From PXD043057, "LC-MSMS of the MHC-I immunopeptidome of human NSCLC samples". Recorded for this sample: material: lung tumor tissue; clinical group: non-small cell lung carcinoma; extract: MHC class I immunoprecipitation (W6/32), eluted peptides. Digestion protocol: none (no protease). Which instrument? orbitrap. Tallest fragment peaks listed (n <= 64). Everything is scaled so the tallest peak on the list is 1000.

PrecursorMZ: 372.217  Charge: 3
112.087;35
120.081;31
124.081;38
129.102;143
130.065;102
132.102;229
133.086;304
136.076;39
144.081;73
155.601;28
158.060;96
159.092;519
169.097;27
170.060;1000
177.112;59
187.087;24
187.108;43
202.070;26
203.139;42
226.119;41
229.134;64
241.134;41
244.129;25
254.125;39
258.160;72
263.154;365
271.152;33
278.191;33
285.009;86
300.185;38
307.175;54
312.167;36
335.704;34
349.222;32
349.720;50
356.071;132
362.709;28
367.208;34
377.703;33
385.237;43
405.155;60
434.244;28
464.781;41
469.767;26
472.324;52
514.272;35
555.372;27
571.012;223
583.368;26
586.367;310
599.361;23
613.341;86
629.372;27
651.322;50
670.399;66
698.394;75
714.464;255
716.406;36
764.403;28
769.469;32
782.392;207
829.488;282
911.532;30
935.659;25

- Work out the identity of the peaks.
  y1 +L: 132.102
y2 +A: 203.139
y4 +RL: 472.324
y5 +N: 586.367
y6 +K: 714.464
y7 +D: 829.488
y8++ +V: 464.781
y6-NH3++: 349.222
y8-NH3: 911.532
b6-NH3: 782.392
a2: 258.160
int DKNR: 514.272
imm. R-NH3: 112.087
imm. W: 159.092

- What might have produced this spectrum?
  1) WVDKNRLAL 99%

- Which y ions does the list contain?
  y1, y2, y4, y5, y6, y7 and y8.

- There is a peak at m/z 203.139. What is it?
  At m/z 203.139 the ion is y2, which denotes the last 2 residues (AL), charge 1+.